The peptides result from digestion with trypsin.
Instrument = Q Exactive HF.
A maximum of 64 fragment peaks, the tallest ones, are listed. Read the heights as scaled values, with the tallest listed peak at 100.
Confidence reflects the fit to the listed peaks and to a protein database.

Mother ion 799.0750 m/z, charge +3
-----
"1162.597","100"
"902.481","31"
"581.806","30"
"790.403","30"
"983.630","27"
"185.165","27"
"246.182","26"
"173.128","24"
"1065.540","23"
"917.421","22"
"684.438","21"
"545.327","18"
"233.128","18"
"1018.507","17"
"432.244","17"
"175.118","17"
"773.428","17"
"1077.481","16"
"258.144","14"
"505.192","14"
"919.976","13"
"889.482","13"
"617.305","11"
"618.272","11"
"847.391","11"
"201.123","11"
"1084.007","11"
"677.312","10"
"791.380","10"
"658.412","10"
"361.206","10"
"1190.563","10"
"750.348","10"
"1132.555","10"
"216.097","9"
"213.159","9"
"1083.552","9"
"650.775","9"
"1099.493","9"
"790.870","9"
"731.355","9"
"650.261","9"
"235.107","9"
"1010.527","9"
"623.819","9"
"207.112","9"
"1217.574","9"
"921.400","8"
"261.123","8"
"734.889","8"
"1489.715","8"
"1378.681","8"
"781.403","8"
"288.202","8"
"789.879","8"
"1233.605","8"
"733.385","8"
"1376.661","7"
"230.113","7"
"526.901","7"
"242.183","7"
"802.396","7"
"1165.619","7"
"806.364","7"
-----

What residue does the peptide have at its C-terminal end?
Residue: lysine (K).

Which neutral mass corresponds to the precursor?
2394.203 Da, obtained as 3 × (m/z − 1.00728).

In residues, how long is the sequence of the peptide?
A total of 21 residues.

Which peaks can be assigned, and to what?
* 185.165 = a2
* 213.159 = b2
* 216.097 = int NT
* 233.128 = int PY-CO
* 242.183 = int LK
* 246.182 = y2
* 261.123 = int PY
* 361.206 = y3
* 432.244 = y4
* 505.192 = int PYED
* 545.327 = y5
* 581.806 = y10^2
* 617.305 = b11^2
* 618.272 = int PYEDI
* 623.819 = y11-NH3^2
* 658.412 = y6
* 731.355 = int PYEDII
* 733.385 = b6
* 773.428 = y7
* 790.403 = b7
* 889.482 = b8
* 902.481 = y8
* 917.421 = b16-NH3^2
* 1018.507 = b9
* 1065.540 = y9
* 1132.555 = b10
* 1162.597 = y10
* 1233.605 = b11
* 1489.715 = y13-NH3

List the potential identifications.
{"VLKDYNGVENTPYEDIIADVK": "99%"}
Probably co-isolated: TVGLFEENMSVLTEEDQKDGR (3+), giving y1 175.118, b2 201.123, b3 258.144, y7 847.391, y9 1077.481, y10 1190.563, y12 1376.661